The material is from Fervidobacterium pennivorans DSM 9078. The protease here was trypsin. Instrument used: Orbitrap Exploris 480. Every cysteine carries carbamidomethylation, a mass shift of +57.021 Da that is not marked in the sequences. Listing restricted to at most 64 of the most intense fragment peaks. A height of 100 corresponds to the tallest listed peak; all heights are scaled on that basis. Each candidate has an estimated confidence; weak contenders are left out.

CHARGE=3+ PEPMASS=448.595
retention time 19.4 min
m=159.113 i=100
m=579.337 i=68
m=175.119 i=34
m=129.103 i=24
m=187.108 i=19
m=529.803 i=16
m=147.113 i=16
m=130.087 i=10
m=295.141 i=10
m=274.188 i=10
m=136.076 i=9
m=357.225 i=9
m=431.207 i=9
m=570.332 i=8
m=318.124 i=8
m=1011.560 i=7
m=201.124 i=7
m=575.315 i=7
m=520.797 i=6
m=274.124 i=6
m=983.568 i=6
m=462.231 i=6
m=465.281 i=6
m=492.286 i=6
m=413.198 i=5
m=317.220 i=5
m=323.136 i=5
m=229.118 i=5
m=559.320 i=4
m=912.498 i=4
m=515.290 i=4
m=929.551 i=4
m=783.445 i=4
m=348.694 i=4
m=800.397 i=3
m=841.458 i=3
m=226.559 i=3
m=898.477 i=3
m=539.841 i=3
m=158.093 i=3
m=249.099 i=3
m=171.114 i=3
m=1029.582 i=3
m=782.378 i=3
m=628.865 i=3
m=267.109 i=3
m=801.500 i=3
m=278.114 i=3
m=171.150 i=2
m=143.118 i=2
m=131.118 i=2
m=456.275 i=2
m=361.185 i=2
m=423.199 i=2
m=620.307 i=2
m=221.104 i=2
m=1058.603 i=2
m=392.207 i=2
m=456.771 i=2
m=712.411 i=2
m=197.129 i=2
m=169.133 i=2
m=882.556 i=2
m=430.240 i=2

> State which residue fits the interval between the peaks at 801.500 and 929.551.
The interval measures 128.051 and matches glutamine (Q), residue mass 128.059.

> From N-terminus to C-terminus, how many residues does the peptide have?
12 residues in total.

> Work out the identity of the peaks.
147.113 is y1, 317.220 is y3, 159.113 is y3^2, 801.500 is y7, 929.551 is y8, 465.281 is y8^2, 1058.603 is y9, 529.803 is y9^2, 579.337 is y10^2, 628.865 is y11^2, 187.108 is b2, 129.103 is y1-18, 130.087 is y1-17, 456.275 is y8-18^2, 456.771 is y8-17^2, 520.797 is y9-18^2, 570.332 is y10-18^2, 143.118 is int(GI-28), 171.114 is int(GI), 201.124 is int(VE-28), 229.118 is int(VE)

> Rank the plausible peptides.
SVVEQARKEGIK - 99%

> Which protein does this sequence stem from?
2-oxoacid:ferredoxin oxidoreductase, alpha subunit (Ferpe_0349, H9UAE7), residues 265 to 276.

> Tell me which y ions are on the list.
y1, y3, y7, y8, y9, y10 and y11.

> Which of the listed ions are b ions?
b2.